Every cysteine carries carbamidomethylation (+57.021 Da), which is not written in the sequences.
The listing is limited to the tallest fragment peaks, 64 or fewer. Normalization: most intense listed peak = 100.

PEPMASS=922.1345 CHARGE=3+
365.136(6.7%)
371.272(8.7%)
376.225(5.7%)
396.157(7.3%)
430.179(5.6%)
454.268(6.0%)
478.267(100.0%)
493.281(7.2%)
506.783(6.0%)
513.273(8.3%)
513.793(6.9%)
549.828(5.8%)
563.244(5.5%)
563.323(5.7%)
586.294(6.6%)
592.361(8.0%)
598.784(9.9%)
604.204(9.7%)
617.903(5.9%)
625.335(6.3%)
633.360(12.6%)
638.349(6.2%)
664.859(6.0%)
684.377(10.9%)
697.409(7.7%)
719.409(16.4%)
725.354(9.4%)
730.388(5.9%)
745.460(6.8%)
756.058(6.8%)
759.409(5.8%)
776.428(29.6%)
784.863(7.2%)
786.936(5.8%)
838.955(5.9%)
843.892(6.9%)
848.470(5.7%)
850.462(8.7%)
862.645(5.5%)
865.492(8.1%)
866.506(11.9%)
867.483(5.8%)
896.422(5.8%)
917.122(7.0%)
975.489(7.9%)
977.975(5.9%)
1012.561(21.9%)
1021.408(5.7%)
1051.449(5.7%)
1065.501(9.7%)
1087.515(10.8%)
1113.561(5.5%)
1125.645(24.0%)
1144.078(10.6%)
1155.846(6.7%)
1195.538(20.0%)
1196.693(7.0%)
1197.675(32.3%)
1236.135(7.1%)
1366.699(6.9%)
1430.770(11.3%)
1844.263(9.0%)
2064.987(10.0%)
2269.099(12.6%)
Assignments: {"478.267": "y(4)", "719.409": "y(6) +QL", "776.428": "y(7) +G", "1065.501": "y(9) +CE", "784.863": "y(13)++", "376.225": "b(7)++", "865.492": "b(8) +N", "1012.561": "b(9) +F", "506.783": "b(9)++", "1125.645": "b(10) +L", "563.323": "b(10)++", "1196.693": "b(11) +A", "850.462": "b(15)++", "1087.515": "b(19)++", "1144.078": "b(20)++ +L", "759.409": "y(7)-NH3", "848.470": "b(8)-NH3", "2269.099": "b(20)-H2O"}
ID: LVRPGDINFLACTLECEGQLPSFK [0.90]
Matched intensity: 44%
Cleavages seen: 10 of 23
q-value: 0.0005

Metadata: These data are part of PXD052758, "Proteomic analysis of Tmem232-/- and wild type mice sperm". The material is from Mus musculus. Sample details: material: sperm from caudal epididymis; time: 8 weeks old; multiplexed genotypes: Tmem232 knockout and wild type. The protease used was trypsin. Instrument for these spectra: timsTOF Pro. Fragment m/z values are singly charged equivalents where a charge could be assigned, and as recorded otherwise.